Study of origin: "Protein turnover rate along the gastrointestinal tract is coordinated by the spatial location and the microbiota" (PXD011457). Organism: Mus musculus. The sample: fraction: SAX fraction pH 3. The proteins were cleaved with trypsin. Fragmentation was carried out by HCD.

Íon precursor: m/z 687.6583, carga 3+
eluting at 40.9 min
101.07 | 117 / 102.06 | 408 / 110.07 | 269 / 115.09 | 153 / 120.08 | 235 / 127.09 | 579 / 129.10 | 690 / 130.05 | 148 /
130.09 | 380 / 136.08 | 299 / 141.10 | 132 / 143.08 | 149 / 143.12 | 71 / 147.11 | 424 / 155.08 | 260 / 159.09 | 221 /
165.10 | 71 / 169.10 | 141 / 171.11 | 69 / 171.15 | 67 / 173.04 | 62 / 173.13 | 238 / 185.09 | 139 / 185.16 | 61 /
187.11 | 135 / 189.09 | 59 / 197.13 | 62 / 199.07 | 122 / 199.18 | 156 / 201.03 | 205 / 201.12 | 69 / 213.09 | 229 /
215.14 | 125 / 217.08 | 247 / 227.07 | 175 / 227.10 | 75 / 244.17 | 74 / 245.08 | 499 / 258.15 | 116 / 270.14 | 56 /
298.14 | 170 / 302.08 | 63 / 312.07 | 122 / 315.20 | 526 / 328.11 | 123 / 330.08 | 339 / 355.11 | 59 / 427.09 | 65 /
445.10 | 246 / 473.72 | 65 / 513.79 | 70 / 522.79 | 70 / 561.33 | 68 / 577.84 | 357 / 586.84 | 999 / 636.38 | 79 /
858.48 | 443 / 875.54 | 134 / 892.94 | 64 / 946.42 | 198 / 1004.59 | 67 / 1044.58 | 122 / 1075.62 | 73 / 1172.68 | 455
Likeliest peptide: C(+39.99)GEDEDTVPAEYRLKPAK (leaning)
Neutral mass: 2059.953 Da
Fragment matches:
m/z 147.11: y1
m/z 315.20: y3
m/z 875.54: y7
m/z 1004.59: y8
m/z 1075.62: y9
m/z 1172.68: y10
m/z 586.84: y10 2+
m/z 636.38: y11 2+
m/z 201.03: b2
m/z 330.08: b3
m/z 445.10: b4
m/z 129.10: y1-H2O
m/z 130.09: y1-NH3
m/z 201.12: y2-NH3
m/z 577.84: y10-H2O 2+
m/z 312.07: b3-H2O
m/z 427.09: b4-H2O
m/z 173.04: a2
m/z 302.08: a3
m/z 298.14: internal PAE
m/z 102.06: E immonium
m/z 136.08: Y immonium